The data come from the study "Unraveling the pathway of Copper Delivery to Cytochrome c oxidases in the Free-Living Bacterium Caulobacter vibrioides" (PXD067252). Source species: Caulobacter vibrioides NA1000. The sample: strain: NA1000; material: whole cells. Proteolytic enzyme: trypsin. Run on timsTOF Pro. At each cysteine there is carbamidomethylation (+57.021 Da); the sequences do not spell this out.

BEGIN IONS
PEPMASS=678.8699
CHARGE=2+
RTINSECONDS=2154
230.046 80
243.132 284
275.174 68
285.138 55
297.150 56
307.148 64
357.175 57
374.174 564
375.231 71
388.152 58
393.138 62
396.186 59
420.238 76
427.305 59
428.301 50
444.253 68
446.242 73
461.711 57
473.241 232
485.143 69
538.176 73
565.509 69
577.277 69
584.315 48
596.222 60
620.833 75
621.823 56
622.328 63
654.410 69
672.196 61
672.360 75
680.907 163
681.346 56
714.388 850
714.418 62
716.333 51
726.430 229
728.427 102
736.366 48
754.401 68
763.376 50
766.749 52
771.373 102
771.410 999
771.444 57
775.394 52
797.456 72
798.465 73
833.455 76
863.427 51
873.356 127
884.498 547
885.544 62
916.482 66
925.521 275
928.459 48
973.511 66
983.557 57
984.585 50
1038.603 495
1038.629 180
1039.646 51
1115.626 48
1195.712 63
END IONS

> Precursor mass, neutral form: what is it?
(m/z − 1.00728) × 2 = 1355.725 Da.

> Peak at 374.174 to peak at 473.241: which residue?
Taking the difference yields 99.067, in agreement with valine (V), residue mass 99.068.

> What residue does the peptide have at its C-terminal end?
R, arginine.

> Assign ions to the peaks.
375.231 y3+
714.388 y6+
771.410 y7+
884.498 y8+
983.557 y9+
622.328 y11++
243.132 b2+
374.174 b3+
473.241 b4+

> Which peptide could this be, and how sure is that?
IEMVIGPNQISR
Certainty: 0.99

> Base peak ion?
It is y7+ at m/z 771.410: the last 7 residues (GPNQISR), charge 1+.

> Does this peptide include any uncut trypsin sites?
No, none.